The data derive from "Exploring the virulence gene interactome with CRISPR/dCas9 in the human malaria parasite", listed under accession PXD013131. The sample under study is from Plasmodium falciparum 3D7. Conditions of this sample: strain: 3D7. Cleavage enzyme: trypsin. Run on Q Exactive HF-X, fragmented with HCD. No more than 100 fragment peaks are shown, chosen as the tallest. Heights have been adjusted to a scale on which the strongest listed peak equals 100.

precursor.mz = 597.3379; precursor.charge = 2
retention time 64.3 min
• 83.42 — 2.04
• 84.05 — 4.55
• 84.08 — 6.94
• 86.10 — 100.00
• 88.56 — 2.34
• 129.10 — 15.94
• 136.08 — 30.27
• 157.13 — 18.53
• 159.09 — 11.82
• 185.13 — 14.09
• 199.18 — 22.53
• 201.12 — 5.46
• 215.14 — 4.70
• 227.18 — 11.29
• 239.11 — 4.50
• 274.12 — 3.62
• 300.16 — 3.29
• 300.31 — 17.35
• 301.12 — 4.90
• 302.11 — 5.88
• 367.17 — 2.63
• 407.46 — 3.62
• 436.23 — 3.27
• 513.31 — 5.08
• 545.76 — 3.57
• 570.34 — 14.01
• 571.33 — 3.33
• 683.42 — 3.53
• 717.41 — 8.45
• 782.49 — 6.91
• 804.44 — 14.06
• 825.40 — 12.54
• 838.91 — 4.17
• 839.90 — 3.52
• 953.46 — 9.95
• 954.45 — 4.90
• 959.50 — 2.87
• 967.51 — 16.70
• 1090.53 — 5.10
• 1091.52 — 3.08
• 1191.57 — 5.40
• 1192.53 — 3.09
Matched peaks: 513.31 is y4 | 570.34 is y5 | 717.41 is y6 | 804.44 is y7 | 967.51 is y8 | 227.18 is b2 | 199.18 is a2 | 84.05 is immonium Q-NH3 | 86.10 is immonium L/I | 136.08 is immonium Y
Candidate: LLYSFGPQIR 99%
Modifications: none | Elemental formula: C57H88N14O14 | Cleavages seen: 5 of 9